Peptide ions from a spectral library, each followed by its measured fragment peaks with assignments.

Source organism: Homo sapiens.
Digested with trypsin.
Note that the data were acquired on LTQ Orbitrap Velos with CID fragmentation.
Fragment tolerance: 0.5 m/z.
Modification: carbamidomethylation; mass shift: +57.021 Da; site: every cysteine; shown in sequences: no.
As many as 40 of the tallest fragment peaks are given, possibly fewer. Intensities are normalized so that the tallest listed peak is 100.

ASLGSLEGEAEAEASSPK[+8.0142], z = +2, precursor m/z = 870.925
(282.19 7)
(339.24 7) y3
(381.28 6)
(422.17 7)
(423.11 6)
(426.27 7) y4
(450.24 8)
(468.18 8)
(497.24 9) y5
(511.29 9) b6-H2O
(569.22 5)
(626.24 13) y6
(640.27 10) b7-H2O
(697.28 32) y7
(698.33 11) y7 isotope
(792.06 16) y16++
(808.35 5) y8-H2O
(809.58 9)
(818.33 6)
(825.72 6)
(826.38 39) y8
(827.36 28)
(835.65 7)
(897.33 43) y9
(898.37 28) y9 isotope
(1026.43 14) y10
(1027.37 12) y10 isotope
(1083.40 100) y11
(1084.40 49) y11 isotope
(1085.51 14)
(1194.46 6) y12-H2O
(1212.46 43) y12
(1213.46 31) y12 isotope
(1214.46 8)
(1325.41 14) y13
(1326.53 9) y13 isotope
(1403.47 6)
(1413.56 6)
(1469.69 6) y15
(1470.59 9)
Probability correct: 0.99

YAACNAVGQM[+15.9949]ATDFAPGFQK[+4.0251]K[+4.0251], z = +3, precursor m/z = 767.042
(563.21 12) b5-NH3
(634.28 22) b6-NH3
(711.45 25)
(712.51 50) y6
(713.58 35)
(714.57 18)
(718.96 13)
(730.75 16)
(731.86 62)
(733.23 19) b7-NH3
(734.20 15)
(735.23 20)
(736.52 13)
(738.59 17)
(775.24 27)
(776.01 19)
(783.58 11) y7
(792.77 22)
(793.55 11)
(808.02 13)
(825.02 84) y15++
(825.89 12)
(828.33 11)
(829.15 12)
(849.51 12)
(860.25 35) y16++
(861.00 29)
(917.25 48) y17++ or b9-H2O
(918.14 73)
(930.61 20) y8
(965.52 17)
(989.08 12)
(997.52 60) y18++
(998.48 18)
(1000.72 16)
(1001.66 17)
(1024.29 12)
(1032.74 72) y19++
(1033.67 100)
(1068.74 18) y20++
Probability correct: 0.99

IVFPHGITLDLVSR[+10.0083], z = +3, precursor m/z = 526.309
(185.09 13) y1
(213.27 5) b2
(315.23 4)
(367.29 3)
(371.36 7) y3
(398.17 5)
(419.26 4)
(433.43 4) b8++
(440.41 4)
(467.44 3)
(476.43 4)
(480.20 7)
(481.37 6)
(484.32 11) y4
(490.36 6)
(491.27 8)
(495.39 4)
(547.49 4) b10++
(552.37 5)
(558.69 11)
(559.61 9)
(560.85 73) y10++
(561.85 8)
(566.05 5)
(595.34 4)
(599.29 16) y5
(600.27 12)
(600.97 5)
(608.10 4)
(609.20 7)
(610.02 11)
(674.09 6)
(681.19 11)
(682.59 100) y12++
(683.49 68)
(731.55 4)
(732.56 33) y13++
(733.45 6)
(813.41 4) y7
(983.57 4) y9
Probability correct: 0.99